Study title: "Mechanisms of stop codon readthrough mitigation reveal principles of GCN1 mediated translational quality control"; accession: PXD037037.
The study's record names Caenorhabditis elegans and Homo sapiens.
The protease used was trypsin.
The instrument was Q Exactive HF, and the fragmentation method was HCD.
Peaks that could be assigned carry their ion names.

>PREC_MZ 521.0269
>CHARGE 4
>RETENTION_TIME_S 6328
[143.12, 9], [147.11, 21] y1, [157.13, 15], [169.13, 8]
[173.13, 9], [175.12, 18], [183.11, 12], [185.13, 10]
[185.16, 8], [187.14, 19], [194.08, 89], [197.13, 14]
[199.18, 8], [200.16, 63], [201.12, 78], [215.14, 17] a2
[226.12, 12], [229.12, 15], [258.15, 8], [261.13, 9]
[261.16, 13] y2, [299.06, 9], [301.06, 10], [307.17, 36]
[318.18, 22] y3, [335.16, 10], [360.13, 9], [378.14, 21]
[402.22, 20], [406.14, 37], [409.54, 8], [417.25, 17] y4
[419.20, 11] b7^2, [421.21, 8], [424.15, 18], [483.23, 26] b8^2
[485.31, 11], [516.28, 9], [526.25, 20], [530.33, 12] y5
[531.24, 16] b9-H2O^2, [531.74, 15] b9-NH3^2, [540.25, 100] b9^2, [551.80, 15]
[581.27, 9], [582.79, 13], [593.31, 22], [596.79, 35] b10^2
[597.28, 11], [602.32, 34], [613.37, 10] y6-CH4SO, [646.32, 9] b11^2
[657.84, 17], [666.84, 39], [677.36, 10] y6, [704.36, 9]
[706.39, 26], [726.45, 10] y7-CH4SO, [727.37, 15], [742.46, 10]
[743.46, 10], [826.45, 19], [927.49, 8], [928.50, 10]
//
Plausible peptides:
1) ELRDHADQNIVIM[Oxidation]LVGNK: 99%
Theoretical neutral mass: 2080.0735 Da
Mass error: +2.4 ppm
Explained intensity: 28%
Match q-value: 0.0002
Protein: Ras-related protein rab-11.1 (rab-11.1, O01803)
Residues: 108-125
Organism: Caenorhabditis elegans
Neutral mass: 2080.078 Da
Residues whose order the peaks leave open: E1-D7